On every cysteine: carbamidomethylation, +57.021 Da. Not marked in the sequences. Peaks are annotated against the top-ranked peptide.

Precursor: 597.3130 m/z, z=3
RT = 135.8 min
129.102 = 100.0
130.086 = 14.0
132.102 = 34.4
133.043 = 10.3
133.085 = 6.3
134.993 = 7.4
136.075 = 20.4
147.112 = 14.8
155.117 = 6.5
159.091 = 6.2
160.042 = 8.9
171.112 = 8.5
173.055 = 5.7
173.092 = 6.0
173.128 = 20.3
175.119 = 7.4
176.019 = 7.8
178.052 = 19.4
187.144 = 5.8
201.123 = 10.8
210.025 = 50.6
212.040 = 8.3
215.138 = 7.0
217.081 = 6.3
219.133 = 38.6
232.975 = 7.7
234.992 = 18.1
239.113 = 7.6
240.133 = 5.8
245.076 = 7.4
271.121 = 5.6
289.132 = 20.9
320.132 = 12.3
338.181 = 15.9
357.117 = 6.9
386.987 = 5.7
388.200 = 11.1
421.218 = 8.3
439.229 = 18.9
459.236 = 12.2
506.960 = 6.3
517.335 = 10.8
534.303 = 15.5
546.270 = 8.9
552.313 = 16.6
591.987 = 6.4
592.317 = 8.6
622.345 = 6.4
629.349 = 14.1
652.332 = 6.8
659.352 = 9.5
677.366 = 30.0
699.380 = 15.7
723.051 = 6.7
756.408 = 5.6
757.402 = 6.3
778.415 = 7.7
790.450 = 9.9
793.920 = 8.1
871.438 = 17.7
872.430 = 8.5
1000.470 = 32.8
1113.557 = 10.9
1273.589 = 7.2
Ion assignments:
- 132.102: y1
- 219.133: y2
- 517.335: y5
- 677.366: y6
- 790.450: y7
- 546.270: y10(2+)
- 201.123: b2
- 338.181: b3
- 439.229: b4
- 552.313: b5
- 699.380: b6
- 756.408: b7
- 871.438: b8
- 1000.470: b9
- 1113.557: b10
- 1273.589: b11
- 659.352: y6-H2O
- 421.218: b4-H2O
- 534.303: b5-H2O
- 173.128: a2
- 388.200: internal CKV
- 459.236: internal CKVA
- 133.043: imm C(cam)
Top hit: SLHTLFGDELCKVASL
How sure: 99%
PTMs: only the fixed ones; Molecular formula: C79H128N20O25S; Mass error: +5.1 ppm; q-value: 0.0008; Protein: Albumin (ALB, P02769); Residues: 89-104; Protein's organism: Bos taurus; Observed mass: 1788.917 Da; Termini: one end was not made by the enzyme

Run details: Species listed for the study: Homo sapiens and Mus musculus. The digesting enzyme was trypsin. Measurements were performed with Q Exactive as the instrument.